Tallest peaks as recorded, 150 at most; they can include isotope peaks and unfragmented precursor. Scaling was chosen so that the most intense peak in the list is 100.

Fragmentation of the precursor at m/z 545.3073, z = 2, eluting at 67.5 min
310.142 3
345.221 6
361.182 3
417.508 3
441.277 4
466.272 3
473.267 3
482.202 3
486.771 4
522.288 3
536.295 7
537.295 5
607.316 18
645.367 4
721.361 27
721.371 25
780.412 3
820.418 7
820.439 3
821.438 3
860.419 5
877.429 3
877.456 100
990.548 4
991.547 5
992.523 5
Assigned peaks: y3 (345.221) | y6^2+ (361.182) | b5-NH3 (466.272) | y9-H2O^2+ (486.771) | p-H2O^2+ (536.295) | y5 (607.316) | y6 (721.361) | y7 (820.439) | y7 isotope (821.438) | y8-NH3 (860.419) | y8 (877.456) | y9 (990.548)
Peptide matches: {"VIGVNFDGLR": "99%"}
Modified residues: none; Chemical formula: C49H80N14O14; Backbone bonds with an ion: 6 of 9; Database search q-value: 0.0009; Precursor neutral mass: 1088.600 Da; Stretches of unproven order: F6-D7, G8-R10

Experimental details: Proteins extracted in SDT buffer at 95°C, FASP digestion with trypsin, peptides extracted with formic acid/acetonitrile into PEG-preloaded vials; nanoLC (RSLC, 2-column, 108 min) DDA on timsTOF HT. Peptides were produced with trypsin as the protease. MS instrument: timsTOF HT.